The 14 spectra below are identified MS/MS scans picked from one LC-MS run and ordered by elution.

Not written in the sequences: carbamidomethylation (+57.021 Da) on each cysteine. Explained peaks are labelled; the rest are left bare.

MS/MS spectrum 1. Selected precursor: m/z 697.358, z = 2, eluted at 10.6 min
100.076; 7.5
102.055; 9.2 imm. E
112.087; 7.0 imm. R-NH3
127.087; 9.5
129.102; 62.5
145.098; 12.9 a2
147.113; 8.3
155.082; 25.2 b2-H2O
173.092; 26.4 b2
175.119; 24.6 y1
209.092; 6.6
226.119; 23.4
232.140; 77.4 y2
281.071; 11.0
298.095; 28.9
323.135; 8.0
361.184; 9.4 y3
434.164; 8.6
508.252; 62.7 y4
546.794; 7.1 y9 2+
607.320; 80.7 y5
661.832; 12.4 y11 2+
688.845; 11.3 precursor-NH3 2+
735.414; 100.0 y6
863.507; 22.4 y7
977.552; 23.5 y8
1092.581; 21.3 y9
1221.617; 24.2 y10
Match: ATEDNKKVFEGR
Certainty: very high
Order not fixed by the main ion series: none

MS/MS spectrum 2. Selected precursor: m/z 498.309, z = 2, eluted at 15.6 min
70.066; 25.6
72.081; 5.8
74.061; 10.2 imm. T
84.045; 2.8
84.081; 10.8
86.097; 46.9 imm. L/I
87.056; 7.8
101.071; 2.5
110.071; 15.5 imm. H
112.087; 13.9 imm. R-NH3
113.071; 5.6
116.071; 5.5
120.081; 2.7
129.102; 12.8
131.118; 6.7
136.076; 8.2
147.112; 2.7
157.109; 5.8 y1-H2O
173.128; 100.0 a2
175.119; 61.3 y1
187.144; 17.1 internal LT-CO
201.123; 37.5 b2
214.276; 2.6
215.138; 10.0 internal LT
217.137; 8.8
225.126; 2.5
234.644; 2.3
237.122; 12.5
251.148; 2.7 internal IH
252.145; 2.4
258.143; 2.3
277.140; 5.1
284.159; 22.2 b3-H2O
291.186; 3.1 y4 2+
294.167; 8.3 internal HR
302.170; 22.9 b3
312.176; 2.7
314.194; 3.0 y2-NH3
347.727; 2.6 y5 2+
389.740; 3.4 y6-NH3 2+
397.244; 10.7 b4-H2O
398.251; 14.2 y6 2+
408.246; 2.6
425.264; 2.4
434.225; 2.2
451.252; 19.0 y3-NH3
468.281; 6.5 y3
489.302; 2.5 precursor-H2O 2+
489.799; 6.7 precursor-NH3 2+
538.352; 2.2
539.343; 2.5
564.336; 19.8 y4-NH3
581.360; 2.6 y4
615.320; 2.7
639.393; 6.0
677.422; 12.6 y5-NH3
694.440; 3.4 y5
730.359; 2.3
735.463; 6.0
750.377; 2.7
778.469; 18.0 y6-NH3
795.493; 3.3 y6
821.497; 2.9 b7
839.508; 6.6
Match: SLTLIHRR
Certainty: very high
Order not fixed by the main ion series: S1-L2, H6-R7

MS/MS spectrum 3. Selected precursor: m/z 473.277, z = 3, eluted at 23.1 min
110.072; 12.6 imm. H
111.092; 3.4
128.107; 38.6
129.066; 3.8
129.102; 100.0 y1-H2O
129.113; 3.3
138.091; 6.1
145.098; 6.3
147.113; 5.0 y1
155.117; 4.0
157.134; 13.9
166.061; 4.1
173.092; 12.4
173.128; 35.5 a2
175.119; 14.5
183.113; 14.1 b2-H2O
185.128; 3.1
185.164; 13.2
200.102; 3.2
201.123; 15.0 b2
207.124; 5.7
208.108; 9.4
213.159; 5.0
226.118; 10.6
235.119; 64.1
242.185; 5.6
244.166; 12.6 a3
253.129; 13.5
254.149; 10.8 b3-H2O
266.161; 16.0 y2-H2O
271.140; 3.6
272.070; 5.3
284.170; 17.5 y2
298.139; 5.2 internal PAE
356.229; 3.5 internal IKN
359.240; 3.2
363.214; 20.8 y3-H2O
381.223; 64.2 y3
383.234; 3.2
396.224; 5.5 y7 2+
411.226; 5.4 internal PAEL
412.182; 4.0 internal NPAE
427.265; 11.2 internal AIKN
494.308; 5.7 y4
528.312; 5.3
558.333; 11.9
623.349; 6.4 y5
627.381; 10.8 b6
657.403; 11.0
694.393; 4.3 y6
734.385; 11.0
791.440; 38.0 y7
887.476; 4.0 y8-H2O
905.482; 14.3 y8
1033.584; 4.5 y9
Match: VTAIKNPAELPHK
Certainty: very high
Order not fixed by the main ion series: V1-T2, A3-I4

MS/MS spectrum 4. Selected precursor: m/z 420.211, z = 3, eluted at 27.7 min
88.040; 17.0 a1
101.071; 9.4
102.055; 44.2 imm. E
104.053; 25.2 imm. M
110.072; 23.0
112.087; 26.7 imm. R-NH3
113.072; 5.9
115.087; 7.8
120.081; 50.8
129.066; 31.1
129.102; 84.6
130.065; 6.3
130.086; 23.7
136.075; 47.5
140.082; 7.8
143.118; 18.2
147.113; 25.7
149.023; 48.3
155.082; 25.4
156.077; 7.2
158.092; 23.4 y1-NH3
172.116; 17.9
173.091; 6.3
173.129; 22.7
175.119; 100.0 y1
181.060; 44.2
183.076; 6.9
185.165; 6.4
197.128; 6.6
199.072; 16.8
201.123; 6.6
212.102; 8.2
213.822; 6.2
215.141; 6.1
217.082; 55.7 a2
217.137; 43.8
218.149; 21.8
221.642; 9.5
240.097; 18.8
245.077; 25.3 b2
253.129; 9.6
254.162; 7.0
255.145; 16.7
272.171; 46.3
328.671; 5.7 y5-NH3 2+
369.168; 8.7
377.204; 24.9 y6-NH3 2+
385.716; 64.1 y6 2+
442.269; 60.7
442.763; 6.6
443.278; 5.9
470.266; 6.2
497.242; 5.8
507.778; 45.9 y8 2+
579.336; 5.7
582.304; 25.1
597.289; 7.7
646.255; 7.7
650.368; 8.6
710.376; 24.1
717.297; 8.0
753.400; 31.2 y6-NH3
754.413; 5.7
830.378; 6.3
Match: DEMIPRENVR
Certainty: high
Order not fixed by the main ion series: D1-E2, M3-I4, P5-V9

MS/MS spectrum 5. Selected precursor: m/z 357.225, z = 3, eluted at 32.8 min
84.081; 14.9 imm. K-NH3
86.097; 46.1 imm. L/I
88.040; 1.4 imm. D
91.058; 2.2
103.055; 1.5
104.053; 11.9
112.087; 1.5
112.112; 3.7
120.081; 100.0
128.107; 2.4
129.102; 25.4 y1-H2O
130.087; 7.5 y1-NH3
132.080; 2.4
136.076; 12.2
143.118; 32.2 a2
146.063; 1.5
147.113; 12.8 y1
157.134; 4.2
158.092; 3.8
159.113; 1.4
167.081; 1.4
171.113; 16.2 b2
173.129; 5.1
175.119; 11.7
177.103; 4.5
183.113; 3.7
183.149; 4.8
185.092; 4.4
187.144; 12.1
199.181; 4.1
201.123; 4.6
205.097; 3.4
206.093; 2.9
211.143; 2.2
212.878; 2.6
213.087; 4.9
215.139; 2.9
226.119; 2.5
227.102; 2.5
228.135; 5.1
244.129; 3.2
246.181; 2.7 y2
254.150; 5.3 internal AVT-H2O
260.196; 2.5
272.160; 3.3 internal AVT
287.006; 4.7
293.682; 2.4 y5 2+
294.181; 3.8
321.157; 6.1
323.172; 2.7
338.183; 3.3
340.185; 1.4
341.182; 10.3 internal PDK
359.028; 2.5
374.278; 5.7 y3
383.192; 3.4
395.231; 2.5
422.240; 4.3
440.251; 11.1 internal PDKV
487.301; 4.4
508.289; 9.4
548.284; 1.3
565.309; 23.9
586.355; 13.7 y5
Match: VAVTLPDKVK
Certainty: very high
Order not fixed by the main ion series: V1-A2, V3-L5, P6-D7

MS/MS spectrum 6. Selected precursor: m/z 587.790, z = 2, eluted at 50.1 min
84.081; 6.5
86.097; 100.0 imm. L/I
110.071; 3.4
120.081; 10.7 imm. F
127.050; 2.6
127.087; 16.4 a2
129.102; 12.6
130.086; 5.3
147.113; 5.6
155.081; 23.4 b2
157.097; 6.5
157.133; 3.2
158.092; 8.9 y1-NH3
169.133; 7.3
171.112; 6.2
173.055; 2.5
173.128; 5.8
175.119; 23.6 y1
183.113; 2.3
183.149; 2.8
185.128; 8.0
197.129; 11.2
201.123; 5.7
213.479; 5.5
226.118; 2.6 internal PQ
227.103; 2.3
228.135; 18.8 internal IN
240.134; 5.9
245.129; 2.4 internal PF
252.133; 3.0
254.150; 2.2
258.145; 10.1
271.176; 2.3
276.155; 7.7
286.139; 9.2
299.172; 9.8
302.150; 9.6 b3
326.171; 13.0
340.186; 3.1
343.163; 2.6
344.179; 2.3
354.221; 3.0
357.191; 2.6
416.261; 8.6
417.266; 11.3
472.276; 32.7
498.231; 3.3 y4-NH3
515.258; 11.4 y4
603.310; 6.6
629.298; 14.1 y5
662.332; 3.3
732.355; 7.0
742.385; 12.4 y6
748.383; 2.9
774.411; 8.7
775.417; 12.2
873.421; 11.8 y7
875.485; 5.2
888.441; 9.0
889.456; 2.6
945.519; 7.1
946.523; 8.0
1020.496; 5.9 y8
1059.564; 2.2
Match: GPFMINPQDR
Certainty: very high
Order not fixed by the main ion series: G1-P2, P7-D9

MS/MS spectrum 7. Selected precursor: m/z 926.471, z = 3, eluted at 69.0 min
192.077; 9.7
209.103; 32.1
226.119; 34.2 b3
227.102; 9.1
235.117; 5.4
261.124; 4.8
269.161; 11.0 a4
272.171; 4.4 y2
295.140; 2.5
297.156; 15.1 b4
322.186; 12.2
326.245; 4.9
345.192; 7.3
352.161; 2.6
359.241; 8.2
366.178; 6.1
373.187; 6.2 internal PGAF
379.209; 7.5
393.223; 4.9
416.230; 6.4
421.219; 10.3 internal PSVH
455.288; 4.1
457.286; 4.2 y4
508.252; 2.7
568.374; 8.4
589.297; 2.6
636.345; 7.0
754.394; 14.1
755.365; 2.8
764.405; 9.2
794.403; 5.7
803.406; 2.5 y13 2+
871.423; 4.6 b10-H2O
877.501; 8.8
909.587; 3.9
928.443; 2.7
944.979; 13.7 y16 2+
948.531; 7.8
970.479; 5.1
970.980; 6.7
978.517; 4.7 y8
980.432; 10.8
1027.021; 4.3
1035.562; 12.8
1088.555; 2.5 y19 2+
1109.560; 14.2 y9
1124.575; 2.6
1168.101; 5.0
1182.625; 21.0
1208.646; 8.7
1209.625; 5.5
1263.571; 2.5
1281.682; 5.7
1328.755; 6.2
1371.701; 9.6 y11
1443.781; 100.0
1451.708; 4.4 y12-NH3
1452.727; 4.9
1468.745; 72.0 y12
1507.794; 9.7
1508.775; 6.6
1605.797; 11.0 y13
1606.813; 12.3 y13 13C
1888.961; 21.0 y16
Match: APGAFSASTVPSVHPYVMMNYLGKPR
Certainty: high
Order not fixed by the main ion series: A1-G3, F5-A7, S8-V10, P11-V13, Y16-V17, M19-L22, G23-K24, P25-R26

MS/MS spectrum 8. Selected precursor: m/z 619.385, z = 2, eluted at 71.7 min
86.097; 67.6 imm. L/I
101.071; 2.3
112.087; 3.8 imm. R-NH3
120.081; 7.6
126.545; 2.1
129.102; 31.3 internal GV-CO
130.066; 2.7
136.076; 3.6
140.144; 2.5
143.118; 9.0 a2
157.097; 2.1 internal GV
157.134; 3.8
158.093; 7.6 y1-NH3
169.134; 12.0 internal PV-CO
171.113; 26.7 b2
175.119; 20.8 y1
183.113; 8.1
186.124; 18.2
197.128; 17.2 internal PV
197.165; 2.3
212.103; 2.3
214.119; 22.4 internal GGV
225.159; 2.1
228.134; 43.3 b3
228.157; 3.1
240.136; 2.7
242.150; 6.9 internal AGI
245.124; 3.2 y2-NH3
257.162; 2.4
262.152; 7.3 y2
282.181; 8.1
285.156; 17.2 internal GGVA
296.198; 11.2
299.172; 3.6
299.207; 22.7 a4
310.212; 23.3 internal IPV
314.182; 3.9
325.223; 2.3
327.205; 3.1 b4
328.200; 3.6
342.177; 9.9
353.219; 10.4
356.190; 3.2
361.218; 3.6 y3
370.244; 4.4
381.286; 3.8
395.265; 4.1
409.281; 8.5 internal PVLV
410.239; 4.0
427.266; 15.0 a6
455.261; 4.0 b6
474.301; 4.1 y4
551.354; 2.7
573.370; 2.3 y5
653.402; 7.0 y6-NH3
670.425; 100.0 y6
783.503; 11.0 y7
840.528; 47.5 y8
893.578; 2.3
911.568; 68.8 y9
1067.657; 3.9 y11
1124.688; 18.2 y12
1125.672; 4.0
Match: IGGVAGIPVLVSR
Certainty: very high
Order not fixed by the main ion series: none

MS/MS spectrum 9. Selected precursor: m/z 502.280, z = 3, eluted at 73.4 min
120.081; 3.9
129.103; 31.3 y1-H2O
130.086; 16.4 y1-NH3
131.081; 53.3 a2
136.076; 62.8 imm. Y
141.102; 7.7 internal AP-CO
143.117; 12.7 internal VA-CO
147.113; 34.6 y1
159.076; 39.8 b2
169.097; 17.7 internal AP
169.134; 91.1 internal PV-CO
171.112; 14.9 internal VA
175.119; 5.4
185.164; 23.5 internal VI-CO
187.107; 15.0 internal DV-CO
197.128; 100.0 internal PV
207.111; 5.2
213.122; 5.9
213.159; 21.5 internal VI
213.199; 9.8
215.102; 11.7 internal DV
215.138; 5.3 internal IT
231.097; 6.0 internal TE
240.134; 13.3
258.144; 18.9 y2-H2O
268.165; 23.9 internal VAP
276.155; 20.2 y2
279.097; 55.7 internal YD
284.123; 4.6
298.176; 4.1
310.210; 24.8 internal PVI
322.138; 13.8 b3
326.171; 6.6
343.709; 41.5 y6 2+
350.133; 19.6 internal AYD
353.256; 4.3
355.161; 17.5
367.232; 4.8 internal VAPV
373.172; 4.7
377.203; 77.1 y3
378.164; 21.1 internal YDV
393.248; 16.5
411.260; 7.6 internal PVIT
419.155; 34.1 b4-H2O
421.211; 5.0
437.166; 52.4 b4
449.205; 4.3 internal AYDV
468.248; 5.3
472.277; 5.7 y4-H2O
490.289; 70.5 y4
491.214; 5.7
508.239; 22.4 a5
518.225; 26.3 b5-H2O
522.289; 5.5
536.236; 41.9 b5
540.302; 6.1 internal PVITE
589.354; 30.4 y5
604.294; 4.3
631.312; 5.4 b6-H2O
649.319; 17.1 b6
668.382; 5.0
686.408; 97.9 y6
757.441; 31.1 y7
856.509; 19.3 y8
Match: SAYDVIVAPVITEK
Certainty: very high
Order not fixed by the main ion series: S1-A2

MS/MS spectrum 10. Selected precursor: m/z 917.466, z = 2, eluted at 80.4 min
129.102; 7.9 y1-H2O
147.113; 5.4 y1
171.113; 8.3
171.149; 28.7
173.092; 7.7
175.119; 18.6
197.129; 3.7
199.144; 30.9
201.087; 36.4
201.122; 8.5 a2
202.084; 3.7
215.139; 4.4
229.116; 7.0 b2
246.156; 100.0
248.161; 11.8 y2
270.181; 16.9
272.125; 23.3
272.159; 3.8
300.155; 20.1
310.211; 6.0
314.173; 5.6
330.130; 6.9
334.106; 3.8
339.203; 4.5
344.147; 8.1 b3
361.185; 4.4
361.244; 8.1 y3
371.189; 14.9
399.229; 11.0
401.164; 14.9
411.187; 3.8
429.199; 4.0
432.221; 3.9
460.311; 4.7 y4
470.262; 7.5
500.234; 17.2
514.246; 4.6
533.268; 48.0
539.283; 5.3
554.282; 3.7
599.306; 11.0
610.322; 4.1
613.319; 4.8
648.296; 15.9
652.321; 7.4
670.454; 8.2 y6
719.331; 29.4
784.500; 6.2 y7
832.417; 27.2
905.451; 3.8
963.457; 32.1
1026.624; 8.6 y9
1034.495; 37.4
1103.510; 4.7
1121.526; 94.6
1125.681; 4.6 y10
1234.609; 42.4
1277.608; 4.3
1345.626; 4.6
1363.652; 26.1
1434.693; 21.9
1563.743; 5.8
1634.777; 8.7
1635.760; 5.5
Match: DLDAM[+15.9949]M[+15.9949]VEINPLVITK
Certainty: high
Order not fixed by the main ion series: D1-L2, A4-M6, E8-I9, P11-L12

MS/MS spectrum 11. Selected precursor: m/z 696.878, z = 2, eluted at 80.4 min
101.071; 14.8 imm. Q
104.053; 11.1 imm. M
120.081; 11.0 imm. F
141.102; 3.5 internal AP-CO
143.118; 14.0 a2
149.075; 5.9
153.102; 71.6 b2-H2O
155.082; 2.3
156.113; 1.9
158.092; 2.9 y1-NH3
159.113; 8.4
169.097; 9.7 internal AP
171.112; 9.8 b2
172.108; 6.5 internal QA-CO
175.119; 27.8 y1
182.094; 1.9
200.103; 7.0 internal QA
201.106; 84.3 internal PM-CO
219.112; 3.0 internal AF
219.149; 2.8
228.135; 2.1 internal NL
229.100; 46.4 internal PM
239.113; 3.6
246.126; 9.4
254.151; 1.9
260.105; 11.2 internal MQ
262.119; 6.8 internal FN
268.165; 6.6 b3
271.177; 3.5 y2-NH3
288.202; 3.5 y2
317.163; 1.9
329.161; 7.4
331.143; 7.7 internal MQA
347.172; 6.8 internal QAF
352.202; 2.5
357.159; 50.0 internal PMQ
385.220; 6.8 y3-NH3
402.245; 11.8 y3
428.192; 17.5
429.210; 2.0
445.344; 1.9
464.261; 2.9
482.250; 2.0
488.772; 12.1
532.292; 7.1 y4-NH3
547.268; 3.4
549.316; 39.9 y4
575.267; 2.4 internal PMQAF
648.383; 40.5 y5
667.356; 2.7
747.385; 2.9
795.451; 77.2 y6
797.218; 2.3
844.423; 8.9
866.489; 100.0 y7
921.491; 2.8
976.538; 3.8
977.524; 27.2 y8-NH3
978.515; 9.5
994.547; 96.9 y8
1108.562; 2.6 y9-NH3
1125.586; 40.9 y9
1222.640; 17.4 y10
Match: VAPMQAFVFNLR
Certainty: very high
Order not fixed by the main ion series: V1-A2

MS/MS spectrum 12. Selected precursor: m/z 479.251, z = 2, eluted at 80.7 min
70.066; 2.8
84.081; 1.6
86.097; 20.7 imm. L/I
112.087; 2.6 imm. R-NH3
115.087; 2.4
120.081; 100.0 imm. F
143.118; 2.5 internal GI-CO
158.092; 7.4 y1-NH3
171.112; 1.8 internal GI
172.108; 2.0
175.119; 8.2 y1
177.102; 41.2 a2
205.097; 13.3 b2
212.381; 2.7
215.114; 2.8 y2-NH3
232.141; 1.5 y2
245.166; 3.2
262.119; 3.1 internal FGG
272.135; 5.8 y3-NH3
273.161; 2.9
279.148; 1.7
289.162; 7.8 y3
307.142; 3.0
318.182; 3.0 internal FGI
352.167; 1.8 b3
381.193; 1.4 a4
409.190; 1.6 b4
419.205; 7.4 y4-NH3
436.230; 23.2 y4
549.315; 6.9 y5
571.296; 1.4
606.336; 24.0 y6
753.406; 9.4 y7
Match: GFFGIFGGR
Certainty: very high
Order not fixed by the main ion series: G1-F2

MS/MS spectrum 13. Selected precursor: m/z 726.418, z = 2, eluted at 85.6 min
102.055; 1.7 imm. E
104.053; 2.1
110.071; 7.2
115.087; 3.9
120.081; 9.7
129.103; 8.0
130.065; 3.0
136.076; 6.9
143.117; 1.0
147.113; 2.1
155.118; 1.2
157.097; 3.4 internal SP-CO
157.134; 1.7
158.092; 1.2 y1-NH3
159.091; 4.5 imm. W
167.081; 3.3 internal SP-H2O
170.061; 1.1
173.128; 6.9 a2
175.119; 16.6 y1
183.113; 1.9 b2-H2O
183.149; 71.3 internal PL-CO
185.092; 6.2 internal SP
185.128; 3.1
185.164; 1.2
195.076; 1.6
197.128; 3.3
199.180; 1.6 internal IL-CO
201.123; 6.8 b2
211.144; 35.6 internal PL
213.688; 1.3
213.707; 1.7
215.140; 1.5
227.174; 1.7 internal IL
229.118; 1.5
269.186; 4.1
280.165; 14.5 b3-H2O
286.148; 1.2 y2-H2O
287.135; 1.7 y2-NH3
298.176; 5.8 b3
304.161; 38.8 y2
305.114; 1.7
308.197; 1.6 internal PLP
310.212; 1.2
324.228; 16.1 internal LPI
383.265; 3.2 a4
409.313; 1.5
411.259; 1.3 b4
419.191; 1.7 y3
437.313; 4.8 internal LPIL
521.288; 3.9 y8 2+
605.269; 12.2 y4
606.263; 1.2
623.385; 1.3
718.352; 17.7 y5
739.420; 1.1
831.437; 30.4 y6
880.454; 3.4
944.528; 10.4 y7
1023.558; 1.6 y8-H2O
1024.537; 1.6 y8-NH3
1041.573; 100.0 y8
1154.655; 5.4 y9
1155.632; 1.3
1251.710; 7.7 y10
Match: LSPLPILLWDER
Certainty: very high
Order not fixed by the main ion series: L1-S2

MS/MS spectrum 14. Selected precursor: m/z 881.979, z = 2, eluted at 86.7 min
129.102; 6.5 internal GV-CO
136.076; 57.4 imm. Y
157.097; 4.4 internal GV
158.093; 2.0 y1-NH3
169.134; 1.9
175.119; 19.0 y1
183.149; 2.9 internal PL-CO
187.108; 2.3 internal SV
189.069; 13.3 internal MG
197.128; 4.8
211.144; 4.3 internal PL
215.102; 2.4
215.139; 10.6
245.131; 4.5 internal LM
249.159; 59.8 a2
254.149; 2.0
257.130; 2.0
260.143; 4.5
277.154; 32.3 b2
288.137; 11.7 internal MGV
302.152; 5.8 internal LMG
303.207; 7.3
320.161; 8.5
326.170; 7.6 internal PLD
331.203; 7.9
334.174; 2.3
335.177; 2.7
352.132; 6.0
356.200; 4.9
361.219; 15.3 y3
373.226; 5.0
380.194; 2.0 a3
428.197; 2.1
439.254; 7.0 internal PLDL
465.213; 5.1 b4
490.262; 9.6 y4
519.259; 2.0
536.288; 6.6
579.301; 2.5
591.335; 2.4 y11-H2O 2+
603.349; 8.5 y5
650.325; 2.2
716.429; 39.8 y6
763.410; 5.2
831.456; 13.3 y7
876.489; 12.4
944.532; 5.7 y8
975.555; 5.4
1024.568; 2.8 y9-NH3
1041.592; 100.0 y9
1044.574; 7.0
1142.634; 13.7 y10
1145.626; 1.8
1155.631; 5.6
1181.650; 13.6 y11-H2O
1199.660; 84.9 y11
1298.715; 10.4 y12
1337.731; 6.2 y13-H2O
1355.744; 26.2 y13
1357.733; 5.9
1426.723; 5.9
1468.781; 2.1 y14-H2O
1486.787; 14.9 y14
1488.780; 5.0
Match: YLMGVGTPLDLIESVR
Certainty: very high
Order not fixed by the main ion series: Y1-L2, S14-V15

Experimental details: organism=Hyphomicrobium sp. MC8b. Differential label-free shotgun proteomics of the unsequenced dichloromethane-degrading bacterium Hyphomicrobium sp. MC8b grown with dichloromethane or methanol as sole carbon source (five biological replicates each in the study), searched against a pan-proteome database of 13 Hyphomicrobium genomes. The aim was to identify proteins needed for dichloromethane degradation, notably the DcmA dehalogenase. Experimental condition: strain: MC8b; material: cells; medium: mineral minimal medium; time: exponential phase; genome: PRJEB40967. The digest was prepared with trypsin. What were the spectra measured on? Q Exactive HF.